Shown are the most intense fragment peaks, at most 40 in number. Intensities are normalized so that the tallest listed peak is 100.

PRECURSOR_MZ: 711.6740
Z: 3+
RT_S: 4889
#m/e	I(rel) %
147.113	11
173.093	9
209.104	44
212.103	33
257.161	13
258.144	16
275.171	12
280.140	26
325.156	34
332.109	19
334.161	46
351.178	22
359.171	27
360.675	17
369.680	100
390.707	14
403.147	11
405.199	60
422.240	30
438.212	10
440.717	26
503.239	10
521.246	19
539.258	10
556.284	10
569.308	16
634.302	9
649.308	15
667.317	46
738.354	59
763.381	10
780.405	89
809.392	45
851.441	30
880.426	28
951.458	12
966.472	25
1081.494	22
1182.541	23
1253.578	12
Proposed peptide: AHAASTQAAAATDDAPNFFQK (confident)
Modified residues: none
Calculated mass: 2131.9923 Da
Intensity explained: 98%
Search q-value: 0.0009
From protein: ATP synthase F(0) complex subunit B2, mitochondrial (asb-2, Q19126)
Protein's organism: Caenorhabditis elegans
Measured neutral mass: 2132.000 Da
Annotated peaks:
| m/z | ion |
|---|---|
| 147.113 | y1 |
| 173.093 | int AT |
| 209.104 | b2 |
| 212.103 | int PN |
| 257.161 | y2-H2O |
| 258.144 | y2-NH3 |
| 275.171 | y2 |
| 280.140 | b3 |
| 325.156 | b7-H2O²⁺ |
| 332.109 | int TDD |
| 334.161 | b7²⁺ |
| 351.178 | b4 |
| 359.171 | int PNF |
| 360.675 | b8-H2O²⁺ |
| 369.680 | b8²⁺ |
| 390.707 | y6²⁺ |
| 403.147 | int ATDD |
| 405.199 | b9²⁺ |
| 422.240 | y3 |
| 438.212 | b5 |
| 440.717 | b10²⁺ |
| 521.246 | b6-H2O |
| 539.258 | b6 |
| 569.308 | y4 |
| 634.302 | int PNFFQ |
| 649.308 | b7-H2O |
| 667.317 | b7 |
| 738.354 | b8 |
| 763.381 | y6-NH3 |
| 780.405 | y6 |
| 809.392 | b9 |
| 851.441 | y7 |
| 880.426 | b10 |
| 951.458 | b11 |
| 966.472 | y8 |
| 1081.494 | y9 |
| 1182.541 | y10 |
| 1253.578 | y11 |

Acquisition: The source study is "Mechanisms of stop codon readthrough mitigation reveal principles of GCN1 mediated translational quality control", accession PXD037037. Species listed for the study: Caenorhabditis elegans and Homo sapiens. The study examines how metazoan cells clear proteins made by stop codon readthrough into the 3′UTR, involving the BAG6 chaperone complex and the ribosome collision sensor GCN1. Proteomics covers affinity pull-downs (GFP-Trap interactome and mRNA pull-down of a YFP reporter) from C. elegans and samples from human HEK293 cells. Peptides were produced with trypsin as the protease. Instrument = Q Exactive HF; fragmentation = HCD.